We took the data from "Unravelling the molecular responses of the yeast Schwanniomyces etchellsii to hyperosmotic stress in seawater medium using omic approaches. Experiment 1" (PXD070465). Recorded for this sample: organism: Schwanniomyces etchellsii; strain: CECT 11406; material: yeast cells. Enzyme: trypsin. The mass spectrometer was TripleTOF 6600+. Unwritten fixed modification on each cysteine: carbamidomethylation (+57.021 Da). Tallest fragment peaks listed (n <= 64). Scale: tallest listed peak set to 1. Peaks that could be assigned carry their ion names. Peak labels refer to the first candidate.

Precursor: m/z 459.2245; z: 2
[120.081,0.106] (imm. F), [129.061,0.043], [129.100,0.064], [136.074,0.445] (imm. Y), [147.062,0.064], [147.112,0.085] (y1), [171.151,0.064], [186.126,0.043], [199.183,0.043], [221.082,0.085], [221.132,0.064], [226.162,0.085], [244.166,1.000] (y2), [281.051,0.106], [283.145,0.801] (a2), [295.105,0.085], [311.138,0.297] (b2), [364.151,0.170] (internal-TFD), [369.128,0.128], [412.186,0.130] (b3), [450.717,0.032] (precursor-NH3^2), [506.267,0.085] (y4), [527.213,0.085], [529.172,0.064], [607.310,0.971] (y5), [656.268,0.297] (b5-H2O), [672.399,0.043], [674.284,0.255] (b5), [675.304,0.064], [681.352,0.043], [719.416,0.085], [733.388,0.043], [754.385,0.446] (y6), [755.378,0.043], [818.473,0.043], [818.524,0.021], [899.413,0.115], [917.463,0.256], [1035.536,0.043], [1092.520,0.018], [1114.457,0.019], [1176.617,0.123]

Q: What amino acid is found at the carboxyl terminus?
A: K (lysine).

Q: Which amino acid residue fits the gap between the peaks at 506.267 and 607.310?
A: Gap of 101.043 observed, consistent with residue mass 101.048 for threonine (T).

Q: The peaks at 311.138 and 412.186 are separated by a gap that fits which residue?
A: A residue mass of 101.048, that of threonine (T), matches the observed gap of 101.048.

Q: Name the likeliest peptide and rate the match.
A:
- YFTFDPK | high

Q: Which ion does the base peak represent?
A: For m/z 244.166, the assignment is y2: the last 2 residues (PK), charge 1+.